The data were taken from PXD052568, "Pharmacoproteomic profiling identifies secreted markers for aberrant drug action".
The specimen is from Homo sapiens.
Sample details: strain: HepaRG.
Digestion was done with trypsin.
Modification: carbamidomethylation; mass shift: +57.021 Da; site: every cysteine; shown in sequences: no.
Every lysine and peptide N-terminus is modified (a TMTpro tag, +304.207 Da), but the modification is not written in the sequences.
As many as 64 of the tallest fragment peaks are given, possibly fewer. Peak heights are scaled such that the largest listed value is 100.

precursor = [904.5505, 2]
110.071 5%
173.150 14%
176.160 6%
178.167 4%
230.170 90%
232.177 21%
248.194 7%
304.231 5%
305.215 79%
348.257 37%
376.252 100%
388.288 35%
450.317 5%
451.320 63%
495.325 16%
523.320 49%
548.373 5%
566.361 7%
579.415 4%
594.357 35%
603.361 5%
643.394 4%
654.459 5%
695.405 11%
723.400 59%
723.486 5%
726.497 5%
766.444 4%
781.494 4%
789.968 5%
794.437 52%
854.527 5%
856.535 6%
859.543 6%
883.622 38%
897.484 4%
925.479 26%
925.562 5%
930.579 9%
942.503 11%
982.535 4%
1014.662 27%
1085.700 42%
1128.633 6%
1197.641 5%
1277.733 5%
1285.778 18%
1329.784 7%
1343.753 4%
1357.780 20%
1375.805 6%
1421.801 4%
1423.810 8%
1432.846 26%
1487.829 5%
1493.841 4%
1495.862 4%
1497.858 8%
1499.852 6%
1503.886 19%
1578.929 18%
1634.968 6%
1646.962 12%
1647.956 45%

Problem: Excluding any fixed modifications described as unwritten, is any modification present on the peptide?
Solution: None to report.

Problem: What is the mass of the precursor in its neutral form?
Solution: In daltons, 1807.086, from (m/z − 1.00728) × 2.

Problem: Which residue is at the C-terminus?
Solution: That is lysine (K).

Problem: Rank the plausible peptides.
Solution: AFAEAMKK
Conf.: 99%

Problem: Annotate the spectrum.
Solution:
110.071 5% [unknown]
173.150 14% [unknown]
176.160 6% [unknown]
178.167 4% [unknown]
230.170 90% [unknown]
232.177 21% [unknown]
248.194 7% [unknown]
304.231 5% [unknown]
305.215 79% [intact tag]
348.257 37% [a(1)]
376.252 100% [b(1)]
388.288 35% [unknown]
450.317 5% [unknown]
451.320 63% [y(1)]
495.325 16% [a(2)]
523.320 49% [b(2)]
548.373 5% [unknown]
566.361 7% [a(3)]
579.415 4% [unknown]
594.357 35% [b(3)]
603.361 5% [unknown]
643.394 4% [y(6)^2]
654.459 5% [unknown]
695.405 11% [a(4)]
723.400 59% [b(4)]
723.486 5% [unknown]
726.497 5% [unknown]
766.444 4% [a(5)]
781.494 4% [unknown]
789.968 5% [unknown]
794.437 52% [b(5)]
854.527 5% [unknown]
856.535 6% [unknown]
859.543 6% [unknown]
883.622 38% [y(2)]
897.484 4% [a(6)]
925.479 26% [b(6)]
925.562 5% [unknown]
930.579 9% [unknown]
942.503 11% [unknown]
982.535 4% [unknown]
1014.662 27% [y(3)]
1085.700 42% [y(4)]
1128.633 6% [unknown]
1197.641 5% [unknown]
1277.733 5% [unknown]
1285.778 18% [y(6)]
1329.784 7% [a(7)]
1343.753 4% [unknown]
1357.780 20% [b(7)]
1375.805 6% [unknown]
1421.801 4% [unknown]
1423.810 8% [unknown]
1432.846 26% [y(7)]
1487.829 5% [unknown]
1493.841 4% [unknown]
1495.862 4% [unknown]
1497.858 8% [unknown]
1499.852 6% [unknown]
1503.886 19% [unknown]
1578.929 18% [unknown]
1634.968 6% [unknown]
1646.962 12% [unknown]
1647.956 45% [unknown]

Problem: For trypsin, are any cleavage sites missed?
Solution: 1, namely after K7.

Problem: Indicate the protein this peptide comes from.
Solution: Succinate-semialdehyde dehydrogenase, mitochondrial (ALDH5A1, P51649), residues 359 to 366.

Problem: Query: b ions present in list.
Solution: b1, b2, b3, b4, b5, b6 and b7.

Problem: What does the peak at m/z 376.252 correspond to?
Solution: m/z 376.252 represents b(1), namely the first residue (A), charge 1+.